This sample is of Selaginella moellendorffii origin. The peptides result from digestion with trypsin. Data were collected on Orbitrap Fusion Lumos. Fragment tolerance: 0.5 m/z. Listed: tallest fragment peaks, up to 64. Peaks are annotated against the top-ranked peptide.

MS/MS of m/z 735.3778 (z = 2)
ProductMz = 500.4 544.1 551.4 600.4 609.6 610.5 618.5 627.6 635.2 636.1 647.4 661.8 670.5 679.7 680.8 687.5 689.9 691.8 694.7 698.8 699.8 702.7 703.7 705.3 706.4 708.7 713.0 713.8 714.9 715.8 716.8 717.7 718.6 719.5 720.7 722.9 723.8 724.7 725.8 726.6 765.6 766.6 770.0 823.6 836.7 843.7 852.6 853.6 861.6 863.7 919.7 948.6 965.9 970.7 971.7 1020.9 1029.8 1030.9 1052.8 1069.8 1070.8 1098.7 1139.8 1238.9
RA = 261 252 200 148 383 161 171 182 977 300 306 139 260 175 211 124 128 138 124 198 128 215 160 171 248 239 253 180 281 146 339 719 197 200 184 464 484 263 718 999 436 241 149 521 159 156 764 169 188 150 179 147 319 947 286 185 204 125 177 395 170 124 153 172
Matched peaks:
y5: 551.4
y6: 679.7
y8: 823.6
y9: 970.7
y10: 1069.8
b5: 500.4
b6: 647.4
b9: 919.7
b12: 1238.9
y7-NH3: 719.5
precursor-H2O(2+): 726.6
y9 M+1: 971.7
y10 M+1: 1070.8
Peptide matches:
1) SAEIVFSGQTFAGR: fairly high, 90%
Mods: none
Molecular formula: C65H100N18O21
Calculated monoisotopic mass: 1468.7310 Da
Bonds covered: 6 of 13
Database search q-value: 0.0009
From protein: Uncharacterized protein ISCP-2 (ISCP-2, D8S655)
Protein positions: 201-214
Protein's organism: Selaginella moellendorffii